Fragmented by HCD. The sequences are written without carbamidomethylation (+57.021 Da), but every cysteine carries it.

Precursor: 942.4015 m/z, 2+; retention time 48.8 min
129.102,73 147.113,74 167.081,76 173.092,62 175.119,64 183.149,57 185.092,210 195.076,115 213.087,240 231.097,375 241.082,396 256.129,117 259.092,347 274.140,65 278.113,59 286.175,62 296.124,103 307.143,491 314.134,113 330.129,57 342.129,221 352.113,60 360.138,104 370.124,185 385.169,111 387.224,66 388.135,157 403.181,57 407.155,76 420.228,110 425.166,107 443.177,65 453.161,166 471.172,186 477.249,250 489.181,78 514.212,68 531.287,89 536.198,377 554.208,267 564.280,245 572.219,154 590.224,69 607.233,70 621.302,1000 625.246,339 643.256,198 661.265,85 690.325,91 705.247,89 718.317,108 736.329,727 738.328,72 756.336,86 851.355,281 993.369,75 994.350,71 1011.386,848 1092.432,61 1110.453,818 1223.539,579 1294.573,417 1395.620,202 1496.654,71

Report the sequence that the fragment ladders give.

The precursor ion (m/z 942.4015, charge 2+) has a neutral mass of 1882.788 Da.

y series | from C-terminus | start H2O + H+ (19.018):
y1 147.113: +128.095 = K
y2 307.143: +160.030 = C(+57.02)
y3 420.228: +113.085 = L/I
y4 477.249: +57.021 = G
y5 564.280: +87.031 = S
y6 621.302: +57.022 = G
y7 736.329: +115.027 = a gap consistent with D
y8 851.355: +115.026 = D
y9 1011.386: +160.031 = C(+57.02)
y10 1110.453: +99.067 = V
y11 1223.539: +113.086 = L/I
y12 1294.573: +71.034 = A
y13 1395.620: +101.047 = T
Last y ion to MH+: 488.18 = a stretch that the mass alone does not identify

b fragments, read from the N-terminus, starting with one proton (1.007):
b2 259.092: +258.085 = a gap consistent with E + E
b3 388.135: +129.043 = E
b4 489.181: +101.046 = T
b5 590.224: +101.043 = T
b6 661.265: +71.041 = A

Result: (258.085 Da)ETTALVCD(115.027 Da)GSGLCK, incomplete where a mass is shown. Any L could be I.

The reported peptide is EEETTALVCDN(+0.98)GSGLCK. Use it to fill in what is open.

258.085 Da is EE, whose residues add up to 258.085.
115.027 Da is N(+0.98), whose residues add up to 115.027.
The peptide's calculated mass is 1882.792 Da.

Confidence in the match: confident
Peak labels: 129.10 is y1-H2O; 147.11 is y1; 173.09 is internal TA; 231.10 is a2; 241.08 is b2-H2O; 256.13 is internal TTA-H2O; 259.09 is b2; 274.14 is internal TTA; 286.18 is internal TAL; 307.14 is y2; 360.14 is a3; 370.12 is b3-H2O; 387.22 is internal TTAL; 388.14 is b3; 403.18 is internal ETTA; 420.23 is y3; 471.17 is b4-H2O; 477.25 is y4; 489.18 is b4; 564.28 is y5; 572.22 is b5-H2O; 590.22 is b5; 621.30 is y6; 643.26 is b6-H2O; 661.27 is b6; 718.32 is y7-H2O; 736.33 is y7; 756.34 is b7-H2O; 851.36 is y8; 993.37 is y9-H2O; 994.35 is y9-NH3; 1011.39 is y9; 1110.45 is y10; 1223.54 is y11; 1294.57 is y12; 1395.62 is y13